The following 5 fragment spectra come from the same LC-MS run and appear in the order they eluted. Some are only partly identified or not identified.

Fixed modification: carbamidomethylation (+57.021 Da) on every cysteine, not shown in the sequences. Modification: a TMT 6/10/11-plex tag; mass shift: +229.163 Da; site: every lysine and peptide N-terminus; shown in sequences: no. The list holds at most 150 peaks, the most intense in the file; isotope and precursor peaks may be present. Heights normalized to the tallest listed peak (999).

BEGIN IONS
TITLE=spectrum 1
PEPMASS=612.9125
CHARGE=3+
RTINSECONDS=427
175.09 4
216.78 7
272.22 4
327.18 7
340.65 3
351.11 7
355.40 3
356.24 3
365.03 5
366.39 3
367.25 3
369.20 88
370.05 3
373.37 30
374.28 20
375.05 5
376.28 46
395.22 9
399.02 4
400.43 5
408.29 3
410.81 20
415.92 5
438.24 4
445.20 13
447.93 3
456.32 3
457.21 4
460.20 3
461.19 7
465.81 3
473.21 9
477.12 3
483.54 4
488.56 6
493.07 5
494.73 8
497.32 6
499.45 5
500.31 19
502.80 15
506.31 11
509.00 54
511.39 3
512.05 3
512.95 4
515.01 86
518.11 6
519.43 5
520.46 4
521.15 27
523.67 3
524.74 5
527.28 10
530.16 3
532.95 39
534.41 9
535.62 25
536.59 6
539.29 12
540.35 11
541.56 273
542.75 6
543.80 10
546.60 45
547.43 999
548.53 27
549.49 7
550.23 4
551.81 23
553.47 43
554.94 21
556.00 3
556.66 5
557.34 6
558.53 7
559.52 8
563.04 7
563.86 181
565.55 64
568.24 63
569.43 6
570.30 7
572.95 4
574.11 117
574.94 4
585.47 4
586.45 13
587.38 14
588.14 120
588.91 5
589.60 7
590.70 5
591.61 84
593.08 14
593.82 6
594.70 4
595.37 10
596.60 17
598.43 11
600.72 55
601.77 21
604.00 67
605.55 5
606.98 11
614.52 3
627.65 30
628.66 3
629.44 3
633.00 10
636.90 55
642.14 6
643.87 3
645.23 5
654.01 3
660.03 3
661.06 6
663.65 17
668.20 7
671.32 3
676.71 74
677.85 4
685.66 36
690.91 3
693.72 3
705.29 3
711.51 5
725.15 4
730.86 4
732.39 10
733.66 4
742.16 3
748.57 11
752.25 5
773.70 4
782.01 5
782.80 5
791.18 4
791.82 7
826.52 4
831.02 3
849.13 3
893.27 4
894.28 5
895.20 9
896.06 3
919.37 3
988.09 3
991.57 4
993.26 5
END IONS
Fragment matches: y3 = 369.20 | b4²⁺ = 376.28 | b7²⁺ = 600.72 | b5-H3PO4²⁺ = 410.81 | b7-H3PO4²⁺ = 551.81 | b7-H2O²⁺ = 591.61 | b9-H3PO4²⁺ = 685.66 | y3 iso1 = 370.05
Putative peptide: IRHDS[Phospho]S[Phospho]DTS[Phospho]PPR [speculative]; else IRHDSS[Phospho]DT[Phospho]S[Phospho]PPR [speculative]; else IRHDS[Phospho]SDT[Phospho]S[Phospho]PPR [speculative]
Neutral mass: 1835.716 Da

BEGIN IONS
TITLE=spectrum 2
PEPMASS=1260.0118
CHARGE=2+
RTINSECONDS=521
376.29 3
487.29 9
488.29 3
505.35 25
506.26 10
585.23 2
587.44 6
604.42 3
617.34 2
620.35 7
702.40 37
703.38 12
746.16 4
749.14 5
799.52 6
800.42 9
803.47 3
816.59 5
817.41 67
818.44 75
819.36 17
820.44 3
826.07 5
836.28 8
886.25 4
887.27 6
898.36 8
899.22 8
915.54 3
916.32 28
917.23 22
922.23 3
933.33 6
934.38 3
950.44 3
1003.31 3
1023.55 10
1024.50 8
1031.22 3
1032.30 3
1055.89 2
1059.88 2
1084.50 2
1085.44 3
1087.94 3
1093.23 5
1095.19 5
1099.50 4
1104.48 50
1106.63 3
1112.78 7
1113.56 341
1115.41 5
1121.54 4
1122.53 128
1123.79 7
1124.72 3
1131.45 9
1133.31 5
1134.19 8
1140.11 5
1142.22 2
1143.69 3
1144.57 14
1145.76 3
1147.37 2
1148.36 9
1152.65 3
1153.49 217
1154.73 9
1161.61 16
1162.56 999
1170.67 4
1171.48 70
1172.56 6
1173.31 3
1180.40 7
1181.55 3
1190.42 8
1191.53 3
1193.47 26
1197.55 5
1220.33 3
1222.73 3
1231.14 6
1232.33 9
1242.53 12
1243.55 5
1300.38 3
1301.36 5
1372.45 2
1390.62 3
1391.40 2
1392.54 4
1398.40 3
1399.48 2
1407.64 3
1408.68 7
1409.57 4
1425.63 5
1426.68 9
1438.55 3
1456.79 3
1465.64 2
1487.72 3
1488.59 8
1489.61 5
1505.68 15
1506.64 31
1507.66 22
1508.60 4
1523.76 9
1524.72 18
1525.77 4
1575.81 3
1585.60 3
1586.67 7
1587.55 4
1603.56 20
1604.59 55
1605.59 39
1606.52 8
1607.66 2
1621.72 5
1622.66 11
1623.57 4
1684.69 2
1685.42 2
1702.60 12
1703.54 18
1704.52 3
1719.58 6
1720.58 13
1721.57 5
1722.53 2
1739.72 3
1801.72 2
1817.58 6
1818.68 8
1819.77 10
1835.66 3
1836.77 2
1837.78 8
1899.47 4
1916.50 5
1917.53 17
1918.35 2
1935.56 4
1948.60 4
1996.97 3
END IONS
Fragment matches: y2 = 505.35 | y5 = 916.32 | b2 = 702.40 | b3 = 817.41 | b9 = 1603.56 | y5-H3PO4 = 818.44 | y11-H3PO4 = 1604.59 | b5-H3PO4 = 1023.55 | b5-NH3 = 1104.48 | b8-H3PO4 = 1390.62 | y2 iso1 = 506.26 | b2 iso1 = 703.38 | y5-H3PO4 iso1 = 819.36 | b5-H3PO4 iso1 = 1024.50 | y11-H3PO4 iso1 = 1605.59
Putative peptide: KDDS[Phospho]HS[Phospho]AEDS[Phospho]EDEK [fair]
Neutral mass: 2518.009 Da

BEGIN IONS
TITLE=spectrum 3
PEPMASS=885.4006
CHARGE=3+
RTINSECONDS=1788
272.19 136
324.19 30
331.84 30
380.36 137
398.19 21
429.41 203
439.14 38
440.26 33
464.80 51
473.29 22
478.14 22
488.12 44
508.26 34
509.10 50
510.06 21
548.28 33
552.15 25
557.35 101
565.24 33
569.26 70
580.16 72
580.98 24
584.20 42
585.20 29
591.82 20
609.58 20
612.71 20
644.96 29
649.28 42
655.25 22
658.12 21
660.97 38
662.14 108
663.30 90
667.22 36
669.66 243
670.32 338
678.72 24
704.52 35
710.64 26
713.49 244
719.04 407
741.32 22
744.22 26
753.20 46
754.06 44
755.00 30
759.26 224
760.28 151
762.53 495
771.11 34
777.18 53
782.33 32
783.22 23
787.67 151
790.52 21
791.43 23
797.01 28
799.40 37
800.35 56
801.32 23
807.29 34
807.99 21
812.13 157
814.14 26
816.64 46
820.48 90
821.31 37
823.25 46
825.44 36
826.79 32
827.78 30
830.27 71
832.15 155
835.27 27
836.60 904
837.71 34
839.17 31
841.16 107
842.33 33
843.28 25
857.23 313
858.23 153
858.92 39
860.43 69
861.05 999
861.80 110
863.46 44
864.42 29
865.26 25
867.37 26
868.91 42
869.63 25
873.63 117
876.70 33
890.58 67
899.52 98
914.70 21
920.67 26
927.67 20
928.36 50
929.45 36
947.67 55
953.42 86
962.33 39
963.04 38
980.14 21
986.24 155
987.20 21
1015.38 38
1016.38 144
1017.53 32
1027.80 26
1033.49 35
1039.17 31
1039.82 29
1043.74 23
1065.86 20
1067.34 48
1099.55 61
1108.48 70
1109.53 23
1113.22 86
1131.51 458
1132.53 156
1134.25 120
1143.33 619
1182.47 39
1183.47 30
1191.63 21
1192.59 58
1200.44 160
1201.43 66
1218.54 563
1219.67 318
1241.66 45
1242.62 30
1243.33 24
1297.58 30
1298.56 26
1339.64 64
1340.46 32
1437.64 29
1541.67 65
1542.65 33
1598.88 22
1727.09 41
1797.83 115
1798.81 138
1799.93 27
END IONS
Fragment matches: y2 = 272.19 | y3 = 439.14 | y7 = 857.23 | y7²⁺ = 429.41 | y8 = 928.36 | y10 = 1113.22 | y12 = 1339.64 | y12²⁺ = 670.32 | y13²⁺ = 719.04 | y14²⁺ = 762.53 | b3 = 569.26 | b6 = 800.35 | b8 = 1016.38 | b9 = 1131.51 | b10 = 1218.54 | b13 = 1541.67 | b16 = 1797.83 | b16²⁺ = 899.52 | y4-H3PO4 = 478.14 | y5-H3PO4 = 565.24 | y7-H3PO4 = 759.26 | y7-H3PO4²⁺ = 380.36 | y12-H3PO4 = 1241.66 | b10-H2O = 1200.44 | b21-H3PO4²⁺ = 1143.33 | b22-H3PO4²⁺ = 1191.63 | y10²⁺ or y16-H3PO4³⁺ = 557.35 | y6-H3PO4 or y12-NH3²⁺ = 662.14 | b5 or y14-H3PO4²⁺ = 713.49 | b6 iso1 = 801.32 | y7 iso1 = 858.23 | y8 iso1 = 929.45 | b8 iso1 = 1017.53 | b9 iso1 = 1132.53 | b10-H2O iso1 = 1201.43 | b10 iso1 = 1219.67 | y12 iso1 = 1340.46 | b13 iso1 = 1542.65 | b16 iso1 = 1798.81
Putative peptide: PLEGSSSEDSPPEGQAPPSHS[Phospho]PR [good]
Mods: phosphorylation on S21
Elemental formula: C105[13C]4H170N30[15N]O44P
Mass error: -2.3 ppm
Intensity explained: 48%
Neutral mass: 2653.180 Da
Order not shown by the fragments: P1-E3, G4-S6, S7-E8, P12-E13, G14-Q15, P17-H20, P22-R23

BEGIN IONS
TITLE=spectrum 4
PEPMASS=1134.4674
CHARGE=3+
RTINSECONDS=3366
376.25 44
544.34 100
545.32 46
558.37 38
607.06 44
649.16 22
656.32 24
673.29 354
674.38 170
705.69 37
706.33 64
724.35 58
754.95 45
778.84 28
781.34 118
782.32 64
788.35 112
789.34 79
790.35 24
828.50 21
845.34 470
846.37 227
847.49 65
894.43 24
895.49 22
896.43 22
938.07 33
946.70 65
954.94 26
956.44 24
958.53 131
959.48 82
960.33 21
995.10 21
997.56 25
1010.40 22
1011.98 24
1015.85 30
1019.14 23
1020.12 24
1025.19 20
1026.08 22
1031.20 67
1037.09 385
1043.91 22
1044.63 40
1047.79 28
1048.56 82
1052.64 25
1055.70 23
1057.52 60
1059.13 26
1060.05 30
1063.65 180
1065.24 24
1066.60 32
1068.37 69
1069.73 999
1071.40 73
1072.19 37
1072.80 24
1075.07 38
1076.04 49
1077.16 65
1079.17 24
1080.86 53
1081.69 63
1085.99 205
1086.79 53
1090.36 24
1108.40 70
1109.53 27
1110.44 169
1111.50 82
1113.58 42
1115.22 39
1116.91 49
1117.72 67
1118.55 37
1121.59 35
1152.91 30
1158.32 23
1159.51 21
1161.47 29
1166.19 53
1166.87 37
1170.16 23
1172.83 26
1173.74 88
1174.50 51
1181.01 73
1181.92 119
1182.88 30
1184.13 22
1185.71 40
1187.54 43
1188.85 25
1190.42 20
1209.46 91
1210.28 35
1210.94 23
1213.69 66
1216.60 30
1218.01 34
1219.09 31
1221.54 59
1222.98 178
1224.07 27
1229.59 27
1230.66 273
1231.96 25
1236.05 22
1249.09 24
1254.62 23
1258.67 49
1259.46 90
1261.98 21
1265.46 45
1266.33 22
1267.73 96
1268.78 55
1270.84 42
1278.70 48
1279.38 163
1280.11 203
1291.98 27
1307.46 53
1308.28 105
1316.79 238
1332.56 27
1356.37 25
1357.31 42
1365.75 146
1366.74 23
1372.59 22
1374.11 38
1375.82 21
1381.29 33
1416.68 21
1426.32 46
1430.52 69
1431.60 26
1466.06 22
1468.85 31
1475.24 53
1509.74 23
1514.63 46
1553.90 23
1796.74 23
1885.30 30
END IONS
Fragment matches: y1 = 376.25 | y3 = 544.34 | y5 = 788.35 | y6 = 845.34 | y7 = 958.53 | y20²⁺ = 1316.79 | b3 = 558.37 | b4 = 673.29 | y20-H3PO4²⁺ = 1267.73 | b4-NH3 = 656.32 | b17-H3PO4²⁺ = 1116.91 | b18-H3PO4²⁺ = 1173.74 | y3 iso1 = 545.32 | b4 iso1 = 674.38 | y6 iso1 = 846.37 | y7 iso1 = 959.48
Putative peptide: GRDDPGQQET[Phospho]DS[Phospho]S[Phospho]EDEDIIGPM[Oxidation]PAK [good]
Mods: phosphorylation on T10, phosphorylation on S12, phosphorylation on S13 and oxidation on M22
Elemental formula: C124[13C]8H214N33[15N]2O61P3S
Mass error: -1.7 ppm
Intensity explained: 22%
Neutral mass: 3400.380 Da
Order not shown by the fragments: G1-D3, G6-I18, P21-M22, P23-A24

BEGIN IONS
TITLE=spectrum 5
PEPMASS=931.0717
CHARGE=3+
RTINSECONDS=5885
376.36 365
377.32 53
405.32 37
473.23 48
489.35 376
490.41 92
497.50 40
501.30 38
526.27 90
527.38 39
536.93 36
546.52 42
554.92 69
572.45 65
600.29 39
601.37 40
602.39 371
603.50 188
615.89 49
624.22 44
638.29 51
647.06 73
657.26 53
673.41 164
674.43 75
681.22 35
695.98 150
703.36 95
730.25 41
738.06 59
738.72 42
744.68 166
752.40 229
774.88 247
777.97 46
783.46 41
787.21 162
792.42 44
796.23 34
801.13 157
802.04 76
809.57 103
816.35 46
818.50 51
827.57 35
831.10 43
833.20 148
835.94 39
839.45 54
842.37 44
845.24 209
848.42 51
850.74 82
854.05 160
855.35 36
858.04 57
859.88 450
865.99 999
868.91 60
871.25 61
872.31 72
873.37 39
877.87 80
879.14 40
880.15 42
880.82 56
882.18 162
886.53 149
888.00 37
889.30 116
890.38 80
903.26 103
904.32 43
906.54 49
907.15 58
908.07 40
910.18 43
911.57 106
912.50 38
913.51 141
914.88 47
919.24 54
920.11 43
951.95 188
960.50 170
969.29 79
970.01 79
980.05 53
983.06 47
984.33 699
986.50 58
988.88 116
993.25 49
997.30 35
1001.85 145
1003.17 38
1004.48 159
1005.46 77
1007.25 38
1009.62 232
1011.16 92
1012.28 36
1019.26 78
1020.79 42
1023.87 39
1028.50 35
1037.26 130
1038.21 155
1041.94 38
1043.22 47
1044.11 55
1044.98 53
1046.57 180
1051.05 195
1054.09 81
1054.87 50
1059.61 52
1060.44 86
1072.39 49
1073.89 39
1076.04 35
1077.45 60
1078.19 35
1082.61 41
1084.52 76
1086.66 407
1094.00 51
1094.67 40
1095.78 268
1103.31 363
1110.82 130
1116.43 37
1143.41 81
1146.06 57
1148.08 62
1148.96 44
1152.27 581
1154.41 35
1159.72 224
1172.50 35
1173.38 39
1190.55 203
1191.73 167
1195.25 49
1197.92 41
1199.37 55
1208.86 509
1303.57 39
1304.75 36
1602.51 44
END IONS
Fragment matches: y1 = 376.36 | y2 = 489.35 | y3 = 602.39 | y4 = 673.41 | y6 = 889.30 | y7 = 1004.48 | y8 = 1190.55 | y12²⁺ = 850.74 | b3 = 624.22 | b4 = 681.22 | b11²⁺ = 801.13 | b13²⁺ = 951.95 | b14²⁺ = 1009.62 | b16²⁺ = 1095.78 | b17²⁺ = 1152.27 | b18²⁺ = 1208.86 | y13-H3PO4²⁺ = 859.88 | b3-H3PO4 = 526.27 | b9-H3PO4²⁺ = 638.29 | b10-H3PO4²⁺ = 695.98 | b11-H3PO4²⁺ = 752.40 | b12-H3PO4²⁺ = 845.24 | b13-H3PO4²⁺ = 903.26 | b14-H3PO4²⁺ = 960.50 | b15-H3PO4²⁺ = 1011.16 | b15-H2O²⁺ = 1051.05 | b16-H3PO4²⁺ = 1046.57 | b17-H3PO4²⁺ = 1103.31 | b18-H3PO4²⁺ = 1159.72 | b10²⁺ or y11-H3PO4²⁺ = 744.68 | y1 iso1 = 377.32 | y2 iso1 = 490.41 | b3-H3PO4 iso1 = 527.38 | y3 iso1 = 603.50 | y4 iso1 = 674.43 | y6 iso1 = 890.38 | y7 iso1 = 1005.46 | y8 iso1 = 1191.73
Putative peptide: RGT[Phospho]GQS[Phospho]DDS[Phospho]DIWDDTALIK [good]
Mods: phosphorylation on T3, phosphorylation on S6 and phosphorylation on S9
Elemental formula: C103[13C]8H180N27[15N]2O48P3
Mass error: -0.9 ppm
Intensity explained: 45%
Neutral mass: 2790.193 Da
Order not shown by the fragments: R1-T3, Q5-D7, D8-I11

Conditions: The sample was sourced from Homo sapiens. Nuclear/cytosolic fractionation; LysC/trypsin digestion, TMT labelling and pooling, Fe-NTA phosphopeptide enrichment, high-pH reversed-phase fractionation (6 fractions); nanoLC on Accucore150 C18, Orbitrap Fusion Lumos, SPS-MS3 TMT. Sample conditions: strain: HEK293T; material: cells; extract: phosphopeptide enrichment (Fe-NTA); fraction: 2. The digestion used trypsin. Peptides were fragmented with CID and the spectra were recorded on Orbitrap Fusion Lumos. Expect fragment mass errors of up to 0.5 m/z.